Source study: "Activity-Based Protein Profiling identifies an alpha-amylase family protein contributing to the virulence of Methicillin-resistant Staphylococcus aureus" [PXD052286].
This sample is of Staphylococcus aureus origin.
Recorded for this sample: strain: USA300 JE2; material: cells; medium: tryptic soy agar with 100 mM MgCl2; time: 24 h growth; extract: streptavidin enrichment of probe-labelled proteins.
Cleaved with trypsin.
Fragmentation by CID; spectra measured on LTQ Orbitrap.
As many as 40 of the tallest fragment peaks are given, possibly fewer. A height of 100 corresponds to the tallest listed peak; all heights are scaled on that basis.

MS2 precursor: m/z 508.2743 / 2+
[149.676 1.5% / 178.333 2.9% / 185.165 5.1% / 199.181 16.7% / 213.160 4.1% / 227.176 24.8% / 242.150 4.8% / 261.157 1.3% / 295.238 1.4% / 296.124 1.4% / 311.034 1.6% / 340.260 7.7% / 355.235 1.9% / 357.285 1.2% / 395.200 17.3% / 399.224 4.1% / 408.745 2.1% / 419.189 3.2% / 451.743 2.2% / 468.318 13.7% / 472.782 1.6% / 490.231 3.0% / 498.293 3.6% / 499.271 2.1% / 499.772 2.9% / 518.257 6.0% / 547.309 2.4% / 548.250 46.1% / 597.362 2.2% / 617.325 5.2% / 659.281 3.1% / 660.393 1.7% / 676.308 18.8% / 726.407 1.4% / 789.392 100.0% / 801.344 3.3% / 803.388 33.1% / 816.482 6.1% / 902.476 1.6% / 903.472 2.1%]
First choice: VIGEVVEDR - confident, 99%
Molecular formula: C43H74N12O16; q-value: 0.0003; Taxon: Staphylococcus aureus; Neutral mass: 1014.534 Da
Matched peaks: {"185.165": "a(2)", "213.160": "b(2)", "399.224": "b(4)", "419.189": "y(3)", "498.293": "b(5)", "499.271": "precursor-18^2+", "518.257": "y(4)", "597.362": "b(6)", "617.325": "y(5)", "726.407": "b(7)", "803.388": "y(7)"}